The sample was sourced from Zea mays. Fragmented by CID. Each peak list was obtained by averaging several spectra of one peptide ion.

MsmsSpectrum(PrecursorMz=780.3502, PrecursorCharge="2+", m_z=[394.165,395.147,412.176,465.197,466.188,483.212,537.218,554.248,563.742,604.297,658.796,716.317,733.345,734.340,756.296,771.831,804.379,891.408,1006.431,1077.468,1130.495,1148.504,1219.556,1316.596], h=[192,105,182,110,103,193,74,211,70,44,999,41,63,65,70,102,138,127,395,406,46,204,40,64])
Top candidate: ENPAAAN(+0.98)SAESDGLGR
Confidence: 99%
Also possible: none in contention
Mods: deamidation on N7
Bond coverage: 9 of 15
Interpreted peaks: {"658.796": "y14^2", "1077.468": "y11", "1006.431": "y10", "554.248": "b6", "1148.504": "y12", "483.212": "b5", "394.165": "b4-H2O", "412.176": "b4", "804.379": "y8", "891.408": "y9", "465.197": "b5-H2O", "395.147": "b4-NH3", "466.188": "b5-NH3", "771.831": "parent-NH3^2", "537.218": "b6-NH3", "756.296": "b8", "1316.596": "y14", "733.345": "y7", "1130.495": "y12-H2O", "604.297": "y6", "716.317": "y7-NH3", "1219.556": "y13"}